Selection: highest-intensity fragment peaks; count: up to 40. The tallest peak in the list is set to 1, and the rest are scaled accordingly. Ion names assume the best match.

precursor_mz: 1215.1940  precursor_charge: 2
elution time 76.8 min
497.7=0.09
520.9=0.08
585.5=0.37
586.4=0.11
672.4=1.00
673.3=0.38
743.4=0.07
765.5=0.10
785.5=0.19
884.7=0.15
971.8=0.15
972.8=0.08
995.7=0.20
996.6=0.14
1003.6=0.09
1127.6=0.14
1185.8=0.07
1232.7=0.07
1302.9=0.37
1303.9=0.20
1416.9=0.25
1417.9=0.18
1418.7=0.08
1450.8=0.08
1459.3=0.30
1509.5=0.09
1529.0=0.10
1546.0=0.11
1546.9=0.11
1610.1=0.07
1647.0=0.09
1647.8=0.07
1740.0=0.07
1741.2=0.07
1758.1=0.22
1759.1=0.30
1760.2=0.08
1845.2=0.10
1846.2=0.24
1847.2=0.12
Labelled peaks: y5 (585.5) | y6 +S (672.4) | y7 +I (785.5) | y9 +SV (971.8) | y12 +PSF (1302.9) | y13 +N (1416.9) | y15 +TE (1647.0) | b11 (1127.6) | b17 (1758.1) | b18 +S (1845.2) | b10-H2O (995.7) | b17-H2O (1740.0) | y8 or b9 (884.7) | y14-NH3 or b15-NH3 (1529.0) | y14 or b15 (1546.0) | y5 iso1 (586.4) | y6 iso1 (673.3) | y9 iso1 (972.8) | b10-H2O iso1 (996.6) | y12 iso1 (1303.9) | y13 iso1 (1417.9)
Likeliest peptide: IVTLIAATTENPSFSVISPLLSR
Est. probability: 90%
Mods: none
Formula: C110H185N27O34
Monoisotopic mass: 2428.3577 Da
Explained intensity: 68%
Residues whose order the peaks leave open: I1-T8, T9-E10, P12-F14, S15-V16, P19-R23

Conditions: The sample material stems from Cutibacterium granulosum DSM 20700. The digesting enzyme was trypsin. The measurements used Orbitrap Fusion Lumos as the mass spectrometer and CID for fragmentation. Fragment tolerance: 0.5 m/z.